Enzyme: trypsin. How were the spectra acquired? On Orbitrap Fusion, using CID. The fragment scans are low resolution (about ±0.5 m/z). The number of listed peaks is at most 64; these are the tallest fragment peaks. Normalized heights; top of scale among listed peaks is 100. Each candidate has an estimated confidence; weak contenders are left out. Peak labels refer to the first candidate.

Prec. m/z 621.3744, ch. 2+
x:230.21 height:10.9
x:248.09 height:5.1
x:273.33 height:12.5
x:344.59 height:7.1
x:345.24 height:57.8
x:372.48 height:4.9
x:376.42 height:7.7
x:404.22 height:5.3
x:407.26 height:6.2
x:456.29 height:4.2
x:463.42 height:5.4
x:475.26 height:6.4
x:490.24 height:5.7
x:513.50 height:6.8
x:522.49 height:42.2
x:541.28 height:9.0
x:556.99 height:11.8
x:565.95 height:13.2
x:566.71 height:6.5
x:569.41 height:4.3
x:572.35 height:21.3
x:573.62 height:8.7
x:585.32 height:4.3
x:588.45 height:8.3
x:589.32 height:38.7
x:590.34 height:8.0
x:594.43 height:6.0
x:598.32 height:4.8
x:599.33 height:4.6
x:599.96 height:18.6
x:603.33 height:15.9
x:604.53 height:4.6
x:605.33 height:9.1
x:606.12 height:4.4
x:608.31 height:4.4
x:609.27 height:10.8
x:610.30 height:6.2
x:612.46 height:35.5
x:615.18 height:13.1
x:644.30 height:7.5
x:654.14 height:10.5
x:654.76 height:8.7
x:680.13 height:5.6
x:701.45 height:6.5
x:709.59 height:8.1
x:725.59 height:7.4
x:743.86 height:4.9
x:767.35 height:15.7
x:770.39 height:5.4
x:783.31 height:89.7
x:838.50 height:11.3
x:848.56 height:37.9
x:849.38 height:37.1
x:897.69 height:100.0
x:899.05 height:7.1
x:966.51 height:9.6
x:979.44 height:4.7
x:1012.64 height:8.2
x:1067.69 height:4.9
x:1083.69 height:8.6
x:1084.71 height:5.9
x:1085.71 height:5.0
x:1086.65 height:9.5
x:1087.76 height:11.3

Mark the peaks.
y3 +QTR: 404.22
y4 +A: 475.26
y5 +L: 588.45
y6 +L: 701.45
y8 +PV: 897.69
b1 +(+229.16)-D: 345.24
b3 +PV: 541.28
b4 +L: 654.14
b5 +L: 767.35
b6 +A: 838.50
b7 +Q: 966.51
b8 +T: 1067.69
precursor-18^2: 612.46

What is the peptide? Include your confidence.
(+229.16)-DPVLLAQTR
Match confidence: near certain

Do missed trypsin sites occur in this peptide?
No site was missed.

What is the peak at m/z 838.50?
The ion observed at m/z 838.50 is b6. It represents the first 6 residues (DPVLLA), charge 1+.